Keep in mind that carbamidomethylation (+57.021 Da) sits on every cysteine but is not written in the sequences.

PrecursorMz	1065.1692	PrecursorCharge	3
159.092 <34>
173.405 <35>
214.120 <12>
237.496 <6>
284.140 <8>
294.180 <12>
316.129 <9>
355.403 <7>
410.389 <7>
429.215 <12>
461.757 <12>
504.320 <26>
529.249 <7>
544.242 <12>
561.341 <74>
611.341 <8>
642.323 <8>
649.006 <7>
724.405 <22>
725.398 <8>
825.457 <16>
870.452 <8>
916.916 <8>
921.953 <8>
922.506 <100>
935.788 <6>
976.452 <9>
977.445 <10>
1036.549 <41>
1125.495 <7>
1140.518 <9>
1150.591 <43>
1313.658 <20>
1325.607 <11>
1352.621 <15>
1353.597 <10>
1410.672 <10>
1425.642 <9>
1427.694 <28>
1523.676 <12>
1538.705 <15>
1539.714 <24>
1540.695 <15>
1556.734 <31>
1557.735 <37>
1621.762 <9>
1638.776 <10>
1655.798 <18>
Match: VNPW[Dioxidation]IDLGFDYWVENYNNPTYGPLFK
Certainty: 85%
Next best: anything else 15%
Mass error: -0.4 ppm
Matched intensity: 75%
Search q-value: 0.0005
Source protein: Periplasmic oligopeptide-binding protein (oppA, A0A0D8FXN5)
Species: Ferrimicrobium acidiphilum
Peak labels:
159.092 <34> (imm(W))
173.405 <35> (?)
214.120 <12> (b2)
237.496 <6> (?)
284.140 <8> (?)
294.180 <12> (y2)
316.129 <9> (int(PW[Dioxidation]))
355.403 <7> (?)
410.389 <7> (?)
429.215 <12> (int(PW[Dioxidation]I))
461.757 <12> (y8^2)
504.320 <26> (y4)
529.249 <7> (b4)
544.242 <12> (int(PW[Dioxidation]ID))
561.341 <74> (y5)
611.341 <8> (?)
642.323 <8> (b5)
649.006 <7> (?)
724.405 <22> (y6)
725.398 <8> (?)
825.457 <16> (y7)
870.452 <8> (?)
916.916 <8> (?)
921.953 <8> (?)
922.506 <100> (y8)
935.788 <6> (?)
976.452 <9> (?)
977.445 <10> (?)
1036.549 <41> (y9)
1125.495 <7> (?)
1140.518 <9> (?)
1150.591 <43> (y10)
1313.658 <20> (y11)
1325.607 <11> (?)
1352.621 <15> (b11)
1353.597 <10> (?)
1410.672 <10> (y12-17)
1425.642 <9> (?)
1427.694 <28> (y12)
1523.676 <12> (?)
1538.705 <15> (b12)
1539.714 <24> (y13-17)
1540.695 <15> (?)
1556.734 <31> (y13)
1557.735 <37> (y13 iso1)
1621.762 <9> (?)
1638.776 <10> (y14-17)
1655.798 <18> (y14)

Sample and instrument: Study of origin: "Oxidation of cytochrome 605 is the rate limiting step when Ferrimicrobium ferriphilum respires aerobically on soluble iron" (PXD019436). Material from Ferrimicrobium acidiphilum DSM 19497 was analysed. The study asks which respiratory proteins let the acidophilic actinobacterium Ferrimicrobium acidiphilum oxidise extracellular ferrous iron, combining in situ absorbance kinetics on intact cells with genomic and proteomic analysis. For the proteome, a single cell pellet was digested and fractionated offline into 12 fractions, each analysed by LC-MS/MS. Experimental condition: strain: DSM 19497; material: cells. The enzyme used for digestion was trypsin. Fragmentation: HCD; instrument: Orbitrap Fusion.